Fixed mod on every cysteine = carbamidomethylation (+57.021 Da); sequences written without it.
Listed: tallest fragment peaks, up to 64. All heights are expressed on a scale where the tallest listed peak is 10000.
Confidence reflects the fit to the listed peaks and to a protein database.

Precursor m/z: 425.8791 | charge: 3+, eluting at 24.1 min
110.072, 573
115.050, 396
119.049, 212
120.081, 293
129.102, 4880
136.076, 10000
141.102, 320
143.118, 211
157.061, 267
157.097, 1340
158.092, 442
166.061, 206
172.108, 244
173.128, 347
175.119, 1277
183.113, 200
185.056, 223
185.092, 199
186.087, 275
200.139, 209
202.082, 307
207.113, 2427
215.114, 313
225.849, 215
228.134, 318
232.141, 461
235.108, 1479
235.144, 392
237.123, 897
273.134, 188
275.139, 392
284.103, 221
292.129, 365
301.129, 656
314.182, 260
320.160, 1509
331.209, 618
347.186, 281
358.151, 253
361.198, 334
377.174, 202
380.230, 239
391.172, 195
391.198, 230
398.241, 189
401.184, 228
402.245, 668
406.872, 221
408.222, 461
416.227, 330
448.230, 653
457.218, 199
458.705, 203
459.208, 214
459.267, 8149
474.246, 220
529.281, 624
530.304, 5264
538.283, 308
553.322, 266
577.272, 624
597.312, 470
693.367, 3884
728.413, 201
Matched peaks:
ion	m/z
immonium H	110.072
immonium Y	136.076
y1-NH3	158.092
y1	175.119
a2	273.134
b2	301.129
b3	358.151
y2	361.198
y3	448.230
b4	457.218
y4	577.272
First choice: YHGVK(gg)ESWR
How sure: firm, 99%
PTMs: a diglycine remnant of ubiquitin on K5
Molecular formula: C57H82N18O16
Theoretical neutral mass: 1274.6156 Da
Precursor mass error: -0.1 ppm
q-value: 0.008
Protein: 60s ribosomal protein l32 (A0A0F7SUB6)
Protein positions: 23-31
Observed mass: 1274.615 Da
Order taken from the database: Y1-H2

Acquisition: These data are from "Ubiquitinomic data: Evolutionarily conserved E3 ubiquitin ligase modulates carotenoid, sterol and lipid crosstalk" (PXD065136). Sample: Phaffia rhodozyma. For digestion, trypsin was used. Fragmentation by HCD; spectra measured on Q Exactive HF-X.